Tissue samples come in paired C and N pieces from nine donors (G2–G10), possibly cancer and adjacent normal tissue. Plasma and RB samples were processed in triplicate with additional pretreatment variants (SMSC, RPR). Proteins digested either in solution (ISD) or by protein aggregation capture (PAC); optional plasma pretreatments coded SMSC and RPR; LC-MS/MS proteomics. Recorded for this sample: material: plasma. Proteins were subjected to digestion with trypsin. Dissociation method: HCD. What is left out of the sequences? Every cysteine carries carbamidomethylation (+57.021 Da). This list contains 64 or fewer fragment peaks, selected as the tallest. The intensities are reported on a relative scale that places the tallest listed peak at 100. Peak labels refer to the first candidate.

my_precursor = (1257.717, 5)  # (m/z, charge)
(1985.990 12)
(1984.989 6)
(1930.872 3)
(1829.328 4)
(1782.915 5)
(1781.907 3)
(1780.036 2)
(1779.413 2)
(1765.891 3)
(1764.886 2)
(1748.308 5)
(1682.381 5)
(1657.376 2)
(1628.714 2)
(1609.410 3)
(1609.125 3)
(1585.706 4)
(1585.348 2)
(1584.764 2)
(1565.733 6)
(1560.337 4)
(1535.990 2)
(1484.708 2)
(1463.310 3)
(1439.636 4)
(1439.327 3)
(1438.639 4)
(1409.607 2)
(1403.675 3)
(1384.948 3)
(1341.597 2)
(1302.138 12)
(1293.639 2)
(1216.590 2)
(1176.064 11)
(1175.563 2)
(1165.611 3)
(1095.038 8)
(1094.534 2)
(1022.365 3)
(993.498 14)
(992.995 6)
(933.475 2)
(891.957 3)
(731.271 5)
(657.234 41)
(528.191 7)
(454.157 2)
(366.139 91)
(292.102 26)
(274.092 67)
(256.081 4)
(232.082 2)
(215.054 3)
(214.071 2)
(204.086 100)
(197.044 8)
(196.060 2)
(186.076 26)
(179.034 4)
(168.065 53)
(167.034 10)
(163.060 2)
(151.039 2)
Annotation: none
Ranked matches: no peptide assigned
Neutral mass: 6283.549 Da